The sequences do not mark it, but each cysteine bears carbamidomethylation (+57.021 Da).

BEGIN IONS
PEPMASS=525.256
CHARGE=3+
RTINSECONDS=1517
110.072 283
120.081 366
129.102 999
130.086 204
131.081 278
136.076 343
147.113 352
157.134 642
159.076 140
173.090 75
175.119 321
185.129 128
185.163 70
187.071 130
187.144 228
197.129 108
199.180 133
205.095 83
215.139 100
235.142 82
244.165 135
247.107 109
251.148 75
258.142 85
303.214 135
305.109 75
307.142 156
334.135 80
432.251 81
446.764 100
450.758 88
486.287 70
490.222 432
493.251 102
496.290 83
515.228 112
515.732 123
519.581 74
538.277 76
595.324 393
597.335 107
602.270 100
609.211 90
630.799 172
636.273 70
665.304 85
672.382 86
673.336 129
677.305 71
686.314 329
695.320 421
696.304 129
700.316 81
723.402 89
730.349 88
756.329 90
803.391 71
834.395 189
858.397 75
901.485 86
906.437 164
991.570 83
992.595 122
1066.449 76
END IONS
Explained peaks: 147.113 -> y1 +K | 906.437 -> y8 | 1066.449 -> y9 +C | 602.270 -> y10^2 +H | 159.076 -> b2 +SA | 258.142 -> b3 +V | 129.102 -> y1-18 | 130.086 -> y1-17 | 834.395 -> b8-18 | 131.081 -> a2 | 519.581 -> prec-17^3 | 110.072 -> immonium H
Candidate: SAVIHCPSSNTCLK - fairly confident, 90%
Molecular formula: C64H108N20O22S2
Monoisotopic mass: 1572.7388 Da
Share of listed intensity explained: 28%
Bonds covered: 6 of 13
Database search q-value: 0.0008
Source protein: Guanine deaminase (100122760, A0A7M7LRT1)
Measured neutral mass: 1572.746 Da

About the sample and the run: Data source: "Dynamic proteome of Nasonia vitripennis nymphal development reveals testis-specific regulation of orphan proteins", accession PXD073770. Sample organism: Nasonia vitripennis. Tissues crushed in liquid nitrogen, lysed in PBS with 0.1% SDS and protease inhibitors; 15 µg short-run SDS-PAGE, single band in-gel reduced, alkylated, trypsin-digested; label-free nanoLC-MS/MS on Q Exactive HF. Proteins were subjected to digestion with trypsin. Measurements were performed with Q Exactive HF as the instrument.